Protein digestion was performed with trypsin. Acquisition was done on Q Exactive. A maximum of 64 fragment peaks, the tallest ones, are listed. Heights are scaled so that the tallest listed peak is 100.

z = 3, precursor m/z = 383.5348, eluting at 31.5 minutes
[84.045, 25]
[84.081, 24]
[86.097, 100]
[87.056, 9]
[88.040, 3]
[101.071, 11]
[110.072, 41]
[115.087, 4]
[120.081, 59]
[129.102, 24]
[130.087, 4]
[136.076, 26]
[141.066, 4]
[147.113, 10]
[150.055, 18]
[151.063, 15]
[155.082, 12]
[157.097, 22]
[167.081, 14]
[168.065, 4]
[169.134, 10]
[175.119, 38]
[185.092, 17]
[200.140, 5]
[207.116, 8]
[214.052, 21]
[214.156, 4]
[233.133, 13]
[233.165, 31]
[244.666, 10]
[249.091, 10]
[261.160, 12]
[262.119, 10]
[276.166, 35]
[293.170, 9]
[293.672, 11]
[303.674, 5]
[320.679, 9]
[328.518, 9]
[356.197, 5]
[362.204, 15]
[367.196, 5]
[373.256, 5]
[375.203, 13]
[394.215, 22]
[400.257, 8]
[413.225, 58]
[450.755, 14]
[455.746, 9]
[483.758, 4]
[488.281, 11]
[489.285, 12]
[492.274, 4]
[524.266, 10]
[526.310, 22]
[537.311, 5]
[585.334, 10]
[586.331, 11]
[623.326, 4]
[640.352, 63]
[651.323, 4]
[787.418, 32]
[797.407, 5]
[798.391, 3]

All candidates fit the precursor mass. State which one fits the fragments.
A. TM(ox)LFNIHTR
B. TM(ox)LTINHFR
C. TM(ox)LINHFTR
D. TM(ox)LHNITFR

A = TM(ox)LFNIHTR. Matching b and y ions: 11 for A, 6 for B, 7 for C and 6 for D.

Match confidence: 0.99
Marked peaks: imm. L/I (86.097), y5 (640.352), imm. F (120.081), y3 (413.225), imm. H (110.072), y1 (175.119), y2 (276.166), y6 (787.418), internal LF-CO (233.165), y6²⁺ (394.215), y4 (526.310), b2-CH4SO (185.092), parent-CH4SO³⁺ (362.204), y7²⁺ (450.755), internal LFN (375.203), internal LF (261.160), b2 (249.091), internal FN (262.119), y5²⁺ (320.679), imm. N (87.056), y3²⁺ (207.116), y5-NH3 (623.326)